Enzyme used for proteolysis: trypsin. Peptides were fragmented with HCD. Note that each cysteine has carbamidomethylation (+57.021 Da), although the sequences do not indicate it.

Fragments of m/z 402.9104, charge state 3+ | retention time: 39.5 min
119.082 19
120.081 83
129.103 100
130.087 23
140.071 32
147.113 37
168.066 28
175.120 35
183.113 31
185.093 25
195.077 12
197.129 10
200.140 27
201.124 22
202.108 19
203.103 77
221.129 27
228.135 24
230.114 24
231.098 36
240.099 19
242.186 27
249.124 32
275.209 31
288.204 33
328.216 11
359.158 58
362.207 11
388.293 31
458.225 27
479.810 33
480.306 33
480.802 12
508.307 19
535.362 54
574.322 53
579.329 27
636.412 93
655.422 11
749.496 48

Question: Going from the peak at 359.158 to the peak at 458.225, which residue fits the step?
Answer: The distance between the peaks is 99.067, which fits the residue mass of valine (V), 99.068.

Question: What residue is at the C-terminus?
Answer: Lysine, written K.

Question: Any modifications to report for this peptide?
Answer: Modifications to report: none.

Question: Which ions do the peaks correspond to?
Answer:
y1 +K: 147.113
y2 +K: 275.209
y3 +L: 388.293
y4 +F: 535.362
y5 +T: 636.412
y6 +I: 749.496
b2 +TE: 231.098
b3 +Q: 359.158
b4 +V: 458.225
y1-H2O: 129.103
y1-NH3: 130.087
y8-H2O(2+): 479.810
y8-NH3(2+): 480.306
a2: 203.103
internal-QV-CO: 200.140
internal-TF-CO: 221.129
internal-QV: 228.135
internal-LK: 242.186
internal-TF: 249.124
internal-ITF: 362.207
imm F: 120.081

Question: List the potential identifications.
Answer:
1. TEQVITFLKK | 99%

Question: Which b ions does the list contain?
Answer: b2, b3 and b4.

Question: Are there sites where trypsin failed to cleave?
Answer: Count: 1. Location: after K9.

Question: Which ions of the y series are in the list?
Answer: y1, y2, y3, y4, y5 and y6.

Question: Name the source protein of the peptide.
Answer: Serine/threonine-protein phosphatase 6 regulatory subunit 2 (PPP6R2, O75170), residues 136 to 145.